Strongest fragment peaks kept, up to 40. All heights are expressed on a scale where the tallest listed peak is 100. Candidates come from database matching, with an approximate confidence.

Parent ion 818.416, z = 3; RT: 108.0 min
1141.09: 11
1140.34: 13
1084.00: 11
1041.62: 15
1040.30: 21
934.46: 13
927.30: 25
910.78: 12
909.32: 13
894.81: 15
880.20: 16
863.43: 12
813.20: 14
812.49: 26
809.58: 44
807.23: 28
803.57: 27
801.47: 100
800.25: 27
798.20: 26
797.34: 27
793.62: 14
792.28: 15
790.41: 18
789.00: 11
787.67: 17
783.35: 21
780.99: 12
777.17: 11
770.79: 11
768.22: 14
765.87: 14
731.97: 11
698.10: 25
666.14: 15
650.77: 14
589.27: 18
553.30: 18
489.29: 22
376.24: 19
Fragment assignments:
553.30,y(4)
666.14,y(5) +L
813.20,y(6) +F
927.30,y(7) +N
1040.30,y(8) +L
787.67,y(13)++
650.77,b(10)++
1140.34,b(18)++
909.32,y(7)-H2O
880.20,b(6) or y(15)++
812.49,precursor-H2O+++
Peptide: [+229.1629]-DYSVEGMSDSLLNFLQHLR
Confidence: good
PTMs: a TMT 6/10/11-plex tag on the N-terminus | Formula: C105[13C]4H170N27[15N]O34S | Calculated mass: 2452.2259 Da | Intensity explained: 24% | Bond coverage: 8 of 18 | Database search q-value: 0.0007 | Species: Mus musculus | Order not shown by the fragments: D1-G6, M7-S10, Q16-L18

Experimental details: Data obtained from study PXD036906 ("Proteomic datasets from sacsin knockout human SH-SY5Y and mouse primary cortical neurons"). The sample analysed here came from Mus musculus. For digestion, trypsin was used. Fragmentation was done with CID. Fragment tolerance: 0.5 m/z.